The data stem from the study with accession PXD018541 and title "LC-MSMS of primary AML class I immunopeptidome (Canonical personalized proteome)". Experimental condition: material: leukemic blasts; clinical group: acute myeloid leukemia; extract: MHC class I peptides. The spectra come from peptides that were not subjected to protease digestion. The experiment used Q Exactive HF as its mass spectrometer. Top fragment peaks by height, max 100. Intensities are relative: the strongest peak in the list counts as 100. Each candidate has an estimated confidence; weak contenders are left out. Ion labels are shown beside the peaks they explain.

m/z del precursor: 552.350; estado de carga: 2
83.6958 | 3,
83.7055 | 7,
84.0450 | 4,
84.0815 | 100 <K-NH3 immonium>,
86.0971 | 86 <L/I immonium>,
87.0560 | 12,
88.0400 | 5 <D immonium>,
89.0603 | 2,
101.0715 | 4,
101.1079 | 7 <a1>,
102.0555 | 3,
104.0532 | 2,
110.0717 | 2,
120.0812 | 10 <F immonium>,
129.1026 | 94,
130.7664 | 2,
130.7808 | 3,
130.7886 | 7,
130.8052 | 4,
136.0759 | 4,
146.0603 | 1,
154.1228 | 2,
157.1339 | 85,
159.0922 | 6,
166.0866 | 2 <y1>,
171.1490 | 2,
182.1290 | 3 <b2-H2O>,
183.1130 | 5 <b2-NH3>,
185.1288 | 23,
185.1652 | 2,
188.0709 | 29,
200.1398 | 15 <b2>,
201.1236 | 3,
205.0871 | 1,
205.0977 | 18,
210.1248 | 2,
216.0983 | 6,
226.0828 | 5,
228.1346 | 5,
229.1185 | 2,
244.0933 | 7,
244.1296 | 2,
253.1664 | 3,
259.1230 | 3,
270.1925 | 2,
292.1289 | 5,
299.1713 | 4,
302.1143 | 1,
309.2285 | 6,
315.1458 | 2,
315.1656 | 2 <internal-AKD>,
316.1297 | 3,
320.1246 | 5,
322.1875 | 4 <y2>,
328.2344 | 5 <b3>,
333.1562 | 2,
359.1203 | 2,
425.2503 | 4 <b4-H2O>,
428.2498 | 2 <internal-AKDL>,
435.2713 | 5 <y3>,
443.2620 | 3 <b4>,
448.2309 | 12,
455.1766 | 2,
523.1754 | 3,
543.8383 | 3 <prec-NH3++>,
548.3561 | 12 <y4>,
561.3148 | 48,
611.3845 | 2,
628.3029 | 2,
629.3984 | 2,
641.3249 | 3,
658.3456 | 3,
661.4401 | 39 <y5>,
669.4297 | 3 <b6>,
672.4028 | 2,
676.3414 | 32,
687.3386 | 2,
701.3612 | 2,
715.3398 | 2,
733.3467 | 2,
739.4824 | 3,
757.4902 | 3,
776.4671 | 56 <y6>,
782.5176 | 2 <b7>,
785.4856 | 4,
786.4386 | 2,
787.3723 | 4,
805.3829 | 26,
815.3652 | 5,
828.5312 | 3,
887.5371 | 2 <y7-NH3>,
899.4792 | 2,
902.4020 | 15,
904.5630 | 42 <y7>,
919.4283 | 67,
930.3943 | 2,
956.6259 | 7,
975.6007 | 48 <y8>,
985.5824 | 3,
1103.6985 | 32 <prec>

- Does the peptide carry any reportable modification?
  No.

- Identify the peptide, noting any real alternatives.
  KAKDLILRF
Est. probability: 99%
Looks chimeric with: ALNEDLRSW [z=2] - 185.1288 -> b2; 205.0977 -> y1; 292.1289 -> y2; 299.1713 -> b3; 448.2309 -> y3; 561.3148 -> y4; 676.3414 -> y5; 805.3829 -> y6; 919.4283 -> y7